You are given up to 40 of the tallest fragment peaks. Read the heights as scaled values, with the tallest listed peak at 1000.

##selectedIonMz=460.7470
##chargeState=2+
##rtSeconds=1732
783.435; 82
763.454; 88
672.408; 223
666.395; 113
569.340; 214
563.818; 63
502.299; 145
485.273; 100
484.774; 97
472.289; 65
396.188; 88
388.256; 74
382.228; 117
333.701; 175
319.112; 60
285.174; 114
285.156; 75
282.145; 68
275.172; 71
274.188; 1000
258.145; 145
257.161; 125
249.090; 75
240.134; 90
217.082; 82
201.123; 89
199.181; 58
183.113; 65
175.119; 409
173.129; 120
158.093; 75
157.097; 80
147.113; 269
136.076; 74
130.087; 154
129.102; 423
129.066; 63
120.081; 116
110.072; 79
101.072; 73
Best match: M(ox)TGLNLQK
Conf.: 0.99
Calculated mass: 919.4797 Da
Precursor mass error: -0.3 ppm
Bond coverage: 5 of 7
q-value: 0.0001
Protein: Small ribosomal subunit protein mS22 (MRPS22, P82650)
Residues the ladder does not order: M1-T2, G3-L4
Assignments:
101.07 Imm-Q
129.10 y_1-H2O
130.09 y_1-NH3
147.11 y_1
249.09 b_2
257.16 y_2-H2O
258.15 y_2-NH3
275.17 y_2
285.16 internal GLN
388.26 y_3
485.27 y_4-NH3
502.30 y_4
672.41 y_6

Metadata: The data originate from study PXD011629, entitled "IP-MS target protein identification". The sample: material: SDS-PAGE gel band of immunoprecipitate; treatment: immunoprecipitation with monoclonal antibody; extract: antibody pull-down, in-gel digest. Digestion enzyme: trypsin. Precursors were fragmented using HCD.